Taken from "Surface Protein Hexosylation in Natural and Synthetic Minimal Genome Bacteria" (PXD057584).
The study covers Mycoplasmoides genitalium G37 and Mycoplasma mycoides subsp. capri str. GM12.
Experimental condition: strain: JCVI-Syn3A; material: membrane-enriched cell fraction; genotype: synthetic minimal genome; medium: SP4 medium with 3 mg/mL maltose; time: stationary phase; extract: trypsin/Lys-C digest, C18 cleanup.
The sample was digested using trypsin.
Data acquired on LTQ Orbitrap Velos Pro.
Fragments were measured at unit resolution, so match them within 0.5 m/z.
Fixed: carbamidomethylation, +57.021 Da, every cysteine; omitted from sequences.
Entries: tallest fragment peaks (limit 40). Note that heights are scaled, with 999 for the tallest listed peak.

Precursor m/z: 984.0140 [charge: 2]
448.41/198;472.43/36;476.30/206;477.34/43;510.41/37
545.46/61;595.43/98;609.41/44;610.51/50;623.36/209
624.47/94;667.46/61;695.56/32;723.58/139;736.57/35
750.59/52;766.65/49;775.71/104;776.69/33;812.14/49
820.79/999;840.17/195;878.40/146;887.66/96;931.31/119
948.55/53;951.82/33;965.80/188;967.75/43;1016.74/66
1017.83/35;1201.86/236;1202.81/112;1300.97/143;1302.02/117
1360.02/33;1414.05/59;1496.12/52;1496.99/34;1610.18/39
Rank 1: VLDPEIVGQEHYDIALR, 99%
Modified residues: none
Elemental formula: C88H139N23O28
Monoisotopic mass: 1966.0160 Da
Mass error: -1.3 ppm
Explained intensity: 53%
Bonds covered: 9 of 16
Protein: ATP synthase subunit beta (atpD, Q6MS94)
Location: 356-372
Precursor neutral mass: 1966.013 Da
Residues the ladder does not order: V1-L2, P4-E5, G8-Q9, Y12-D13, I14-R17
What each peak is:
  472.43 y4
  667.46 b6
  750.59 y6
  766.65 b7
  820.79 y14^2
  878.40 y15^2
  887.66 y7
  951.82 b9
  1016.74 y8
  1017.83 y8 M+1
  1201.86 y10
  1202.81 y10 M+1
  1300.97 y11
  1302.02 y11 M+1
  1414.05 y12
  1496.12 b13
  1496.99 b13 M+1